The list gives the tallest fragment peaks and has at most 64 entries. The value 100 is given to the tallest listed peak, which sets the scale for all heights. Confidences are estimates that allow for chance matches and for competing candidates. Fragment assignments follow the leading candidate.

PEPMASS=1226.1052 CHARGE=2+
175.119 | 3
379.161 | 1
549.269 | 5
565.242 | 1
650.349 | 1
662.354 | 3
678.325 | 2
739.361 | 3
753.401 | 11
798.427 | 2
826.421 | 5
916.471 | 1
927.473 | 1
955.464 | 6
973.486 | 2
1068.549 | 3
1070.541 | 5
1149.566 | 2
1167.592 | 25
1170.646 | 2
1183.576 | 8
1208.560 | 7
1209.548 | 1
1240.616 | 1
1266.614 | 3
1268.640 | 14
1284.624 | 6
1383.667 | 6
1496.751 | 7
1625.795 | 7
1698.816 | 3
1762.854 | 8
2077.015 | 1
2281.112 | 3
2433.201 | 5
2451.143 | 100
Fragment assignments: y1 +R = 175.119, y9 = 753.401, y10 +Y = 916.471, y11 +G = 973.486, y12 +P = 1070.541, y13 +P = 1167.592, y14 +T = 1268.640, y15 +D = 1383.667, y16 +L = 1496.751, y17 +E = 1625.795, y18 +H = 1762.854, y22 = 2077.015, y24 +GF = 2281.112, b9 = 826.421, b10 +E = 955.464, b11 +L = 1068.549, b12 +D = 1183.576, b13 +T = 1284.624, b17 = 1698.816, b13-H2O = 1266.614, a9 = 798.427, a10 = 927.473
Proposed peptides:
#1 VAGFGGSLHELDTPPGYPGGGPAAAR (high, 99%)
PTMs: none; Monoisotopic mass: 2450.1979 Da; Intensity explained: 49%; From protein: dTDP-6-deoxy-L-talose 4-dehydrogenase (NAD(P)(+)) (tal1, A0ABY3YZP2); Species: Streptomyces rimosus; Residues the ladder does not order: V1-A2, G3-F4, G5-L8, P18-A25

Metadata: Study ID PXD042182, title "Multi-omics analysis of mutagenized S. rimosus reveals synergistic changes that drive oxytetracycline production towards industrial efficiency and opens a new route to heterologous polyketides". Organism(s): Streptomyces rimosus subsp. rimosus. Sample details: material: cells. The proteins were cleaved with trypsin. Tandem mass spectra were obtained on Q Exactive HF. Fragments with a clear isotope pattern were recalculated as singly charged ions.